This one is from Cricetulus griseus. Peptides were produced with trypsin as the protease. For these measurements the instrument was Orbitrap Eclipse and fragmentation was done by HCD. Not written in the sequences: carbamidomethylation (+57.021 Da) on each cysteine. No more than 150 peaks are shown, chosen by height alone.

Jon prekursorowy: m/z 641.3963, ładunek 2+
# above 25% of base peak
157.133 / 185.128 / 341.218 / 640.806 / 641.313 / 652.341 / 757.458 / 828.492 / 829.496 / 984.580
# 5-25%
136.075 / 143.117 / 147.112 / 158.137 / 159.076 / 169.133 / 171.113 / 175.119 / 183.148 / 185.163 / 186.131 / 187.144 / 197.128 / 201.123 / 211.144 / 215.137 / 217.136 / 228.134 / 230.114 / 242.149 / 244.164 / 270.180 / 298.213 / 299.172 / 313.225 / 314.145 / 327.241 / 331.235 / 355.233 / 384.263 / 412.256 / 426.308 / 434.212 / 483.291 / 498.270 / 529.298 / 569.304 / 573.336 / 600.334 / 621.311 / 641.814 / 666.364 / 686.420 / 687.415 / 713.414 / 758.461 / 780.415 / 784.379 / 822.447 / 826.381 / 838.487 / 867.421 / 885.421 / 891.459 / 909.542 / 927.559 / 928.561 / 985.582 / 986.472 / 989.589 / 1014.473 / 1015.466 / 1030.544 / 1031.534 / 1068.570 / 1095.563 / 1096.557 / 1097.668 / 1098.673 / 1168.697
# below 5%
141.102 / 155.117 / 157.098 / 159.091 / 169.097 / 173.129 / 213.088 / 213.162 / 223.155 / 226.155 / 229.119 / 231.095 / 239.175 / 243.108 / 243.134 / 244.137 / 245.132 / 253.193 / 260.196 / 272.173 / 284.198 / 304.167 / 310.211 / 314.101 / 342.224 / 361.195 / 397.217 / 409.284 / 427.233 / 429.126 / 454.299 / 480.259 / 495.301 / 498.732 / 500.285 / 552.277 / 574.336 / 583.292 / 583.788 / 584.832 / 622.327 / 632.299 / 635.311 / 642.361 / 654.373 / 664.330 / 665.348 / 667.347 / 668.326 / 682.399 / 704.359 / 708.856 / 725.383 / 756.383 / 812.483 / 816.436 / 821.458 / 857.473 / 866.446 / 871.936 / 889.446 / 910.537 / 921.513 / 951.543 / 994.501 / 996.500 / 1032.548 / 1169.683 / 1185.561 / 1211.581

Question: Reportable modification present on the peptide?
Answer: Negative.

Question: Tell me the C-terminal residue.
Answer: The residue is lysine (K).

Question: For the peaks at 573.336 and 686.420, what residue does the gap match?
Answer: The observed gap, 113.084, agrees with the residue mass of leucine or isoleucine (L/I), 113.084.

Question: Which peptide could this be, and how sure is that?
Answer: IALGVAAINQAIK
Estimated confidence: 0.99

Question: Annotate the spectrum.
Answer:
- int LG-CO, 143.117
- y1, 147.112
- int GV, 157.098
- a2, 157.133
- a2 isotope, 158.137
- int LG, 171.113
- b2, 185.128
- b2 isotope, 186.131
- int IN, 228.134
- int ALG, 242.149
- int NQ, 243.108
- y2, 260.196
- int LGV, 270.180
- b3, 298.213
- int AIN, 299.172
- y3-H2O, 313.225
- int NQA, 314.145
- a4, 327.241
- y3, 331.235
- int ALGV, 341.218
- int ALGV isotope, 342.224
- b4, 355.233
- a5, 426.308
- int AINQ, 427.233
- b5, 454.299
- y5, 573.336
- y5 isotope, 574.336
- y6, 686.420
- y7, 757.458
- y7 isotope, 758.461
- y8, 828.492
- y8 isotope, 829.496
- y9, 927.559
- y9 isotope, 928.561
- y10, 984.580
- y10 isotope, 985.582
- y11, 1097.668
- y11 isotope, 1098.673
- y12, 1168.697

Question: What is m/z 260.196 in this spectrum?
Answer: m/z: 260.196 | Ion: y2 | Description: the last 2 residues (IK), charge 1+

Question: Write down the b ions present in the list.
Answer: b2, b3, b4 and b5.